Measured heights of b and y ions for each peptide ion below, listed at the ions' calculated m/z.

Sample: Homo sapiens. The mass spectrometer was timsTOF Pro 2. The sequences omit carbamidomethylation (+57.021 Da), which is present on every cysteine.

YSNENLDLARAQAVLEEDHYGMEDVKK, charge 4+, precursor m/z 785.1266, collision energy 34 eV
* (251.103 491) <b2+>
* (365.146 707) <b3+>
* (374.276 327) <y3+>
* (485.239 304) <y8++>
* (489.303 362) <y4+>
* (494.188 532) <b4+>
* (553.769 759) <y9++>
* (608.231 555) <b5+>
* (721.315 310) <b6+>
* (723.852 952) <b13++>
* (740.325 765) <y12++>
* (749.386 514) <y6+>
* (773.386 526) <b14++>
* (796.867 64) <y13++>
* (806.408 479) <y7+>
* (829.928 999) <b15++>
* (836.342 345) <b7+>
* (846.401 502) <y14++>
* (949.426 356) <b8+>
* (969.471 58) <y8+>
* (981.467 614) <y17++>
* (1106.530 368) <y9+>

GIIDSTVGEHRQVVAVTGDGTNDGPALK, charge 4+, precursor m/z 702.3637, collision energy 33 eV
* (399.224 321) <b4+>
* (408.217 481) <y8++>
* (428.287 604) <y4+>
* (485.308 271) <y5+>
* (573.275 401) <y12++>
* (583.302 863) <b11++>
* (600.335 771) <y6+>
* (647.331 697) <b12++>
* (696.865 999) <b13++>
* (714.378 845) <y7+>
* (743.393 549) <b8+>
* (746.399 604) <b14++>
* (781.918 796) <b15++>
* (815.426 253) <y8+>
* (831.452 715) <b16++>
* (872.436 382) <b9+>
* (872.447 271) <y9+>
* (881.976 339) <b17++>
* (910.487 222) <b18++>
* (968.006 684) <y19++>
* (987.474 154) <y10+>
* (996.511 746) <b20++>
* (1044.496 228) <y11+>
* (1190.080 438) <b24++>

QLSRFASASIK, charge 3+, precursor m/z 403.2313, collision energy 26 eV
* (260.197 690) <y2+>
* (418.266 359) <y4+>
* (440.256 956) <y8++>
* (483.772 949) <y9++>
* (505.298 848) <y5+>
* (531.291 496) <b10++>
* (540.314 668) <y10++>
* (576.335 999) <y6+>
* (723.404 625) <y7+>
* (1061.574 481) <b10+>

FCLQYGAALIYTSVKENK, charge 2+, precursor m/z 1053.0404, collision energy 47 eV
* (308.106 999) <b2+>
* (421.190 644) <b3+>
* (549.249 342) <b4+>
* (617.362 376) <y5+>
* (712.312 709) <b5+>
* (769.334 298) <b6+>
* (805.441 164) <y7+>
* (840.371 463) <b7+>
* (911.408 138) <b8+>
* (968.505 337) <y8+>
* (1024.492 311) <b9+>
* (1081.589 363) <y9+>
* (1137.576 363) <b10+>
* (1194.673 355) <y10+>
* (1265.710 143) <y11+>
* (1336.747 316) <y12+>
* (1393.769 246) <y13+>
* (1556.832 221) <y14+>

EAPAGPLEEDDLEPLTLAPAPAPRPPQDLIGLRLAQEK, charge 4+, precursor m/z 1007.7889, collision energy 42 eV
* (298.140 666) <b3+>
* (369.177 751) <b4+>
* (426.198 509) <b5+>
* (765.378 654) <b8+>
* (1000.076 775) <y18++>
* (1084.121 648) <y20++>
* (1119.640 739) <y21++>
* (1124.474 999) <b11+>
* (1226.124 212) <b24++>
* (1331.774 315) <y25++>
* (1366.601 297) <b13+>

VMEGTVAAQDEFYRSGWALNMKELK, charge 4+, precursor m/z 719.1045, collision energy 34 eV
* (260.197 606) <y2+>
* (389.239 427) <y3+>
* (517.334 531) <y4+>
* (518.228 999) <b5+>
* (566.813 514) <y9++>
* (617.296 312) <b6+>
* (648.375 300) <y5+>
* (688.333 399) <b7+>
* (716.890 306) <y12++>
* (798.422 243) <y13++>
* (871.956 716) <y14++>
* (875.502 364) <y7+>
* (964.436 560) <b17++>
* (993.991 300) <y16++>
* (1056.496 514) <b19++>
* (1058.020 716) <y17++>
* (1093.539 681) <y18++>
* (1129.057 832) <y19++>
* (1132.618 358) <y9+>
* (1178.591 479) <y20++>
* (1189.640 191) <y10+>
* (1229.115 167) <y21++>

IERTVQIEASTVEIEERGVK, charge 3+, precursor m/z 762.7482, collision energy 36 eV
* (364.208 480) <b6++>
* (415.740 496) <y7++>
* (420.751 428) <b7++>
* (480.261 725) <y8++>
* (485.272 408) <b8++>
* (520.790 460) <b9++>
* (529.796 555) <y9++>
* (580.320 385) <y10++>
* (588.346 226) <y5+>
* (599.351 290) <b5+>
* (614.830 389) <b11++>
* (623.836 194) <y11++>
* (659.354 194) <y12++>
* (664.364 452) <b12++>
* (717.389 738) <y6+>
* (723.875 999) <y13++>
* (727.410 246) <b6+>
* (728.886 440) <b13++>
* (785.428 242) <b14++>
* (830.473 606) <y7+>
* (840.494 317) <b7+>
* (944.505 290) <y17++>
* (959.516 531) <y8+>
* (969.536 218) <b8+>
* (992.521 242) <b17++>
* (1022.555 95) <y18++>
* (1040.573 238) <b9+>
* (1058.584 290) <y9+>
* (1070.566 238) <b19++>
* (1127.605 246) <b10+>
* (1159.632 333) <y10+>
* (1228.653 290) <b11+>
* (1246.664 79) <y11+>
* (1317.701 206) <y12+>
* (1446.743 206) <y13+>

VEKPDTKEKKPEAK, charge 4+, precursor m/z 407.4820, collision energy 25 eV
* (218.150 435) <y2+>
* (415.243 705) <y7++>
* (444.245 147) <y4+>
* (454.266 490) <b4+>
* (479.290 815) <y8++>
* (529.814 999) <y9++>
* (572.340 588) <y5+>
* (587.327 907) <y10++>
* (635.854 423) <y11++>
* (829.478 337) <y7+>
* (957.573 588) <y8+>
* (1173.647 74) <y10+>